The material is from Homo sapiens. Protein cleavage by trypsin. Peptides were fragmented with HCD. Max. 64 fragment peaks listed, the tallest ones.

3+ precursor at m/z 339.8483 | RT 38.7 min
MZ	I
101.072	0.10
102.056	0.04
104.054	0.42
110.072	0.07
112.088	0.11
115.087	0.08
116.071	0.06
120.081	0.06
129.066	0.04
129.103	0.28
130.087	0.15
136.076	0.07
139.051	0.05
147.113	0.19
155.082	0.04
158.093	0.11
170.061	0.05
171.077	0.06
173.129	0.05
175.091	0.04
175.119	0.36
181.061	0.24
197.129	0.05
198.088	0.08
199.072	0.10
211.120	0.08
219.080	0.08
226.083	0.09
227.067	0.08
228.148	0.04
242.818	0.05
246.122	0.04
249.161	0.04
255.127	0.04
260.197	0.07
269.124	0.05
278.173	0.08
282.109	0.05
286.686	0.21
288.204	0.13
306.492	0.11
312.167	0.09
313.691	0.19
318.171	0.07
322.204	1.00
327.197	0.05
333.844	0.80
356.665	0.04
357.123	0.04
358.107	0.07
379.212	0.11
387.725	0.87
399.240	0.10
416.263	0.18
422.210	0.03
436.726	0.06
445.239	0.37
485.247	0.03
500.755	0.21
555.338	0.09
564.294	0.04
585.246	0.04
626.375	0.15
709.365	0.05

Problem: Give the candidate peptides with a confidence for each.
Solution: QDMARQLR
Match probability: 99%

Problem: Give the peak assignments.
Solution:
ion	m/z
y5++	322.204
y6++	387.725
p-H2O+++	333.844
Imm-M	104.054
y7++	445.239
y1+	175.119
y4++	286.686
y5-NH3++	313.691
y3+	416.263
y5-NH3+	626.375
y2+	288.204
Imm-R-NH3	112.088
y6-NH3++	379.212
y1-NH3+	158.093
y3-NH3+	399.240
a1+	101.072
b2-H2O+	226.083
y4-NH3+	555.338
b2-NH3+	227.067
y4-NH3++	278.173
b3-NH3+	358.107
y7-NH3++	436.726
b6-H2O++	356.665
b3-H2O+	357.123
b5-NH3+	585.246
AR internal	228.148
b7++	422.210

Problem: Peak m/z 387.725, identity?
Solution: What appears at m/z 387.725 is y6++, namely the last 6 residues (MARQLR), charge 2+.